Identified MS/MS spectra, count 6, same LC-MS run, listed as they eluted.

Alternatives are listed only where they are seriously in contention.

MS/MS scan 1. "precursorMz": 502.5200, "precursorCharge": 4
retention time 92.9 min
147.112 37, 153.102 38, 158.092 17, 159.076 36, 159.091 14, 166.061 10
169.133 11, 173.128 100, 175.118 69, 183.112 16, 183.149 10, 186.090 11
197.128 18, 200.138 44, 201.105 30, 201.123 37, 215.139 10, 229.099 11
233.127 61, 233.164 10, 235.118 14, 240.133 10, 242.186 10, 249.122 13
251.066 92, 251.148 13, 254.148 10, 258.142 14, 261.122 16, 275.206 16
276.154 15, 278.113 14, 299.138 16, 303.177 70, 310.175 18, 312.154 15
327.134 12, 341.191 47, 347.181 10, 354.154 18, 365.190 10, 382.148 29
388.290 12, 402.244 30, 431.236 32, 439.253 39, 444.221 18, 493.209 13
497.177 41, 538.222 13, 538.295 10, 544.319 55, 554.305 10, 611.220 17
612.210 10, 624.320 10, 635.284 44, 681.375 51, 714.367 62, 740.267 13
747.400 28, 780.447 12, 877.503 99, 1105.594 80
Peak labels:
y1-NH3	158.092
y1	175.118
a2	183.149
y2	303.177
y5^2+	341.191
int NIH	365.190
y3	431.236
y7^2+	439.253
y4	544.319
y5	681.375
y6	780.447
y7	877.503
y9	1105.594
Best hit: IPYYNIHPMPVHLQQR isolated at M+1 (prob. 85%)
Bonds covered: 8 of 15
Taxon: Homo sapiens
Precursor neutral mass: 2006.051 Da (M+1 peak)
Residues the ladder does not order: I1-H7, P8-M9

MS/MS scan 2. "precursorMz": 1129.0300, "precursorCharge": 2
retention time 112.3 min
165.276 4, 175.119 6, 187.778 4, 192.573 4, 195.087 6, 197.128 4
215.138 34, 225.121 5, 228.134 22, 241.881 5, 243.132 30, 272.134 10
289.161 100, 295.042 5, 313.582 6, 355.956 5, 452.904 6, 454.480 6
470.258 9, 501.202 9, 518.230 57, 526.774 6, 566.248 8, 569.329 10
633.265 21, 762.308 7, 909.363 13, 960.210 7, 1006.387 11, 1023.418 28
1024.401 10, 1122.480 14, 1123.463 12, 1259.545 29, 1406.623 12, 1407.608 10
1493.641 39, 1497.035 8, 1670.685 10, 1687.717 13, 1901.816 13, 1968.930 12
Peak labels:
y1	175.119
int GH	195.087
a2	215.138
b2-H2O	225.121
int IN	228.134
b2	243.132
y2-NH3	272.134
y2	289.161
b4	470.258
y4-NH3	501.202
y4	518.230
b5	569.329
y5	633.265
y6	762.308
y7	909.363
y8-NH3	1006.387
y8	1023.418
y9	1122.480
y10	1259.545
y11	1406.623
y12	1493.641
y14-NH3	1670.685
y14	1687.717
Best hit: EIINVGHSFHVNFEDNDNR isolated at M+1 (prob. 90%)
Bonds covered: 14 of 18
Taxon: Homo sapiens
Precursor neutral mass: 2256.045 Da (M+1 peak)
Residues the ladder does not order: E1-I2, I3-N4, G6-H7, N16-D17

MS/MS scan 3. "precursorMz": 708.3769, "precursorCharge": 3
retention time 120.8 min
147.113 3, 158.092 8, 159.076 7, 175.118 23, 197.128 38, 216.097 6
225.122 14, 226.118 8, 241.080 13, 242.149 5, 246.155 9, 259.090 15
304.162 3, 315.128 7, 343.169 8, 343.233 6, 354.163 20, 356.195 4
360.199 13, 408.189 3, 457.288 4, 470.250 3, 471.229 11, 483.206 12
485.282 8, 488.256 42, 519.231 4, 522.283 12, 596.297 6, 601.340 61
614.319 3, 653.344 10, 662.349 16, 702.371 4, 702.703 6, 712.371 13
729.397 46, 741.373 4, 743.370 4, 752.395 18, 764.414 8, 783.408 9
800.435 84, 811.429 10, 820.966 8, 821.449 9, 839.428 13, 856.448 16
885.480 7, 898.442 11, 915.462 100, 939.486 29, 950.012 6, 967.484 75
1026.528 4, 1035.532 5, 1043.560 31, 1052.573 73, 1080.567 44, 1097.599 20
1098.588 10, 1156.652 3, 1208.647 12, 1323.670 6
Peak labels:
y1-NH3	158.092
y1	175.118
a2	197.128
int SQ	216.097
b2	225.122
int EE-H2O	241.080
int QI	242.149
y2	246.155
int EE	259.090
int DAQ	315.128
y3-NH3	343.169
b3	354.163
int LQN	356.195
y3	360.199
y4-NH3	471.229
b4	483.206
int LRSQ	485.282
y4	488.256
y9^2+	522.283
b5	596.297
y5	601.340
b11-H2O^2+	653.344
b11^2+	662.349
precursor-H2O^3+	702.371
precursor-NH3^3+	702.703
y6-NH3	712.371
y6	729.397
b6	752.395
y13^2+	764.414
y7-NH3	783.408
y7	800.435
a7	811.429
y14^2+	820.966
b7	839.428
y15^2+	885.480
y8-NH3	898.442
y8	915.462
b16^2+	939.486
y16^2+	950.012
b8	967.484
y9-NH3	1026.528
y9	1043.560
a9	1052.573
b9	1080.567
y10	1156.652
b10	1208.647
b11	1323.670
Best hit: [Gln->pyro-Glu]-QIEELRSQIKDAQLQNAR (prob. 99%)
Precursor error: -2.0 ppm
Bonds covered: 16 of 17
Taxon: Homo sapiens
Precursor neutral mass: 2122.109 Da
Residues the ladder does not order: Q1-I2

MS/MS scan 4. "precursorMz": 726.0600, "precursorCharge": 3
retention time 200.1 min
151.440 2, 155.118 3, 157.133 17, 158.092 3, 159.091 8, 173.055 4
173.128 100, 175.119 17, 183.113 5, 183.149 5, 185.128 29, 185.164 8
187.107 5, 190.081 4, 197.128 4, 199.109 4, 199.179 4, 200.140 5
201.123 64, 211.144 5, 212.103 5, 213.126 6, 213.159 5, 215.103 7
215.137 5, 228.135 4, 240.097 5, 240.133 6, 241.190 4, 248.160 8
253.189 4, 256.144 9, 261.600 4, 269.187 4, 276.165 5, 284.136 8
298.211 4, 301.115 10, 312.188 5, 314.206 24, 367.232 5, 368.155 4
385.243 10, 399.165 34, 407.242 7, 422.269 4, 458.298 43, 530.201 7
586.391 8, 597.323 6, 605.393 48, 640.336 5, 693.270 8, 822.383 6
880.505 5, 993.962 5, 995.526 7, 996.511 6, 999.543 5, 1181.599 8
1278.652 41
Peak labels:
int LA-CO	157.133
imm. W	159.091
int DG	173.055
a2	173.128
b2-H2O	183.113
int PL-CO	183.149
int LA	185.128
int LV-CO	185.164
int VD-CO	187.107
int LT-H2O	197.128
b2	201.123
int PL	211.144
int LV	213.159
int VD	215.103
int LT	215.137
y2	248.160
int PW-CO	256.144
int PW	284.136
int ILA	298.211
int DGQ	301.115
b3	314.206
b4-H2O	367.232
b4	385.243
int PWD	399.165
y4	458.298
y5	586.391
int PWDMY	693.270
y8	995.526
y9	1181.599
y10	1278.652
Best hit: SILALVDGQPWDMYKPLTK isolated at M+1 (prob. 90%)
Bonds covered: 9 of 18
Taxon: Homo sapiens
Precursor neutral mass: 2175.158 Da (M+1 peak)
Residues the ladder does not order: S1-I2, L5-Q9, D12-Y14, P16-L17, T18-K19

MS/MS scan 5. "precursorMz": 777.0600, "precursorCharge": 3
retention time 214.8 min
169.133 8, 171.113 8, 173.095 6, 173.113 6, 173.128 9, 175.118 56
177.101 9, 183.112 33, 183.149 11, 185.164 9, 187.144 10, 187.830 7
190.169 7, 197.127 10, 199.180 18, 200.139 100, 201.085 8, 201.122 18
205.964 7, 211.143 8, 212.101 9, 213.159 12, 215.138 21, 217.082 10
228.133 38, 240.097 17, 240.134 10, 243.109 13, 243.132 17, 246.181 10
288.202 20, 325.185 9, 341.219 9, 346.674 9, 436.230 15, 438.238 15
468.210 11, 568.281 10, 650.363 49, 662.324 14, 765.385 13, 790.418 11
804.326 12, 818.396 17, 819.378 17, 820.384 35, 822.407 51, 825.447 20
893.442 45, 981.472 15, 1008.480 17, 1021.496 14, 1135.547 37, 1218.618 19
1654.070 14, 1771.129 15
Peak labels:
y1	175.118
b2-NH3	240.097
y3	436.230
b4-NH3	468.210
y10^2+	568.281
y5	650.363
y6	765.385
b7	818.396
y7	822.407
y8	893.442
b8	981.472
y9	1021.496
y10	1135.547
Best hit: QQLDYGIYVINQAGDTIFNR isolated at M+1 (prob. 90%)
Bonds covered: 10 of 19
Taxon: Homo sapiens
Precursor neutral mass: 2328.158 Da (M+1 peak)
Residues the ladder does not order: Q1-I7, V9-I10, T16-I17, F18-N19

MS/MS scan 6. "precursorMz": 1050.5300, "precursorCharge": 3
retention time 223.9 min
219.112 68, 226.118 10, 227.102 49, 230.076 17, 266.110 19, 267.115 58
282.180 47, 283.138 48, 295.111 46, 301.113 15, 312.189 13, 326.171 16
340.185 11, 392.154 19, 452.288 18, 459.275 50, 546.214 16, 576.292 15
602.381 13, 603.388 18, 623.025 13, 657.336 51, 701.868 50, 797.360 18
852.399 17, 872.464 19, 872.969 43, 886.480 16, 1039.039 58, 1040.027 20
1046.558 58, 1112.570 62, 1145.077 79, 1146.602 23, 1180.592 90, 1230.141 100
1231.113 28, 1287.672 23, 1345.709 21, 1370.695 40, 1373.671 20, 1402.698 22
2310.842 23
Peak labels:
int AF	219.112
a2	267.115
int PAI	282.180
int NPA	283.138
b2	295.111
int PAIVA	452.288
y3	459.275
y5-H2O	657.336
y13^2+	701.868
y16^2+	872.464
y16^2+ isotope	872.969
y19^2+	1039.039
y21^2+	1145.077
y22^2+	1180.592
y23^2+	1230.141
y26^2+	1370.695
Best hit: YMNPAIVAPDAFDIIDLSAGGQLTTDQRR isolated at M+1 (prob. 90%)
Bonds covered: 9 of 28
Taxon: Homo sapiens
Precursor neutral mass: 3148.568 Da (M+1 peak)
Residues the ladder does not order: Y1-M2, P4-I6, P9-D10, A11-D13, I14-D16, L17-D26, Q27-R29

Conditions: Sample from Homo sapiens. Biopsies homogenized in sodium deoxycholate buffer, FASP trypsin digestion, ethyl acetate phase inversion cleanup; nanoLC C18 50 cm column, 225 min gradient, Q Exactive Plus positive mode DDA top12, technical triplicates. The digestion used trypsin. Note that fragmentation was by HCD.